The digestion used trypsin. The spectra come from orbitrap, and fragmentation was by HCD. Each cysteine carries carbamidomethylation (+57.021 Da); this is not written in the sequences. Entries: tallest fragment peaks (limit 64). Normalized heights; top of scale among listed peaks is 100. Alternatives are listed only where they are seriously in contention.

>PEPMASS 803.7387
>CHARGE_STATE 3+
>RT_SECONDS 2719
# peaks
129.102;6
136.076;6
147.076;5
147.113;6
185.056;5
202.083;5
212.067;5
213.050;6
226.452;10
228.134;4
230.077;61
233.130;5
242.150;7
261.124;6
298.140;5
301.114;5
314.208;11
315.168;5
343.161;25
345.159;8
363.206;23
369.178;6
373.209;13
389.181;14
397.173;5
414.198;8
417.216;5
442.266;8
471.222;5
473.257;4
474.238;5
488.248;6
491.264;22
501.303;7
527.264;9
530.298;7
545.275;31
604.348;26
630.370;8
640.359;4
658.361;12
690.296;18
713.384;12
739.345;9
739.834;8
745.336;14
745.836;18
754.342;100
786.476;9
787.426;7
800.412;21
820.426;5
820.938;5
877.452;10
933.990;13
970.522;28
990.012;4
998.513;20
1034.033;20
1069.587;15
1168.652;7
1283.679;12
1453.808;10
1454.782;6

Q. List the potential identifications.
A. DNLAELNDAGLDVVGISPDKPEK [99%]

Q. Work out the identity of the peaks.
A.
* 230.077 = b2
* 970.522 = y9
* 343.161 = b3
* 800.412 = y7
* 998.513 = y19++
* 1034.033 = y20++
* 1069.587 = y10
* 933.990 = y18++
* 373.209 = y3
* 713.384 = y6
* 1283.679 = y12
* 877.452 = y17++
* 414.198 = b4
* 501.303 = y4
* 242.150 = y4-H2O++
* 1168.652 = y11
* 147.113 = y1
* 129.102 = y1-H2O
* 213.050 = b2-NH3
* 397.173 = b4-NH3
* 202.083 = a2
* 212.067 = b2-H2O
* 820.426 = y16++
* 315.168 = a3
* 301.114 = int(NDA)
* 990.012 = y19-NH3++
* 228.134 = int(NL)